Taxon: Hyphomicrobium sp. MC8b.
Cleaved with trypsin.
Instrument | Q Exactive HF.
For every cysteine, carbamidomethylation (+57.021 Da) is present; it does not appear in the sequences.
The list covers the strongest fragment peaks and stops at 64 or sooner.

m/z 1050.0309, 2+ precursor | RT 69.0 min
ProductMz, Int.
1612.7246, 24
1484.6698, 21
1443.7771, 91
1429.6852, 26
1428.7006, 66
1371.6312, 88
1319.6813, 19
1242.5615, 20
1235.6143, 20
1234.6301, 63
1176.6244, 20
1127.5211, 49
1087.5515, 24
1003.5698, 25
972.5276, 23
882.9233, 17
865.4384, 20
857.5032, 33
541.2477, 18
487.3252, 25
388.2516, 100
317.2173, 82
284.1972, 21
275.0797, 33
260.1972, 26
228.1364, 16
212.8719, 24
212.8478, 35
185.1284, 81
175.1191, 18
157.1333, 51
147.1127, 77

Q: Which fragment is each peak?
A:
ion	m/z
y1	147.11
y2	260.20
y3	317.22
y4	388.25
y5	487.33
y8	857.50
y9	972.53
y10	1087.55
y11	1234.63
y13	1428.70
b2	185.13
b3	284.20
b8	865.44
b10	1127.52
b11	1242.56
b13	1484.67
b14	1612.72
b5-NH3	541.25
b16-H2O^2	882.92
a2	157.13
int(CN)	275.08

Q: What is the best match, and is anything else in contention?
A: AIVCNIGHFDN(deam)EIQVAGLK
Certainty: confident, 99%

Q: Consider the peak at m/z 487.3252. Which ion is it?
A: You are looking at y5 at m/z 487.3252, which corresponds to the last 5 residues (VAGLK), charge 1+.

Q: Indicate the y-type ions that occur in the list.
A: y1, y2, y3, y4, y5, y8, y9, y10, y11 and y13.

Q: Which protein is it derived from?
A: Adenosylhomocysteinase (ahcY, A0A1I7MV39, Hyphomicrobium facile), residues 333 to 351 (shared; other genes: 1).

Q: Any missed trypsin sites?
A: No missed cleavages.